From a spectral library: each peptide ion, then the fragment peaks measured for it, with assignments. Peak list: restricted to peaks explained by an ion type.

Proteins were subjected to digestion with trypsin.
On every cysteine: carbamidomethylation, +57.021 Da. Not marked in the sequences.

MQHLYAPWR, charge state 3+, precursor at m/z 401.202
84.045: 11 Imm-Q-NH3
86.097: 73 Imm-L/I
104.053: 19 Imm-M
110.072: 56 Imm-H
136.076: 100 Imm-Y
175.119: 40 y1
229.630: 30 y3(2+)
251.150: 12 internal-HL
344.171: 11 y2-NH3
361.199: 31 y2
397.167: 33 b3
441.223: 10 y3-NH3
458.251: 96 y3
510.251: 20 b4
527.272: 6 y8-NH3(2+)
529.289: 32 y4
673.308: 5 b5
692.353: 24 y5
Reliability: near certain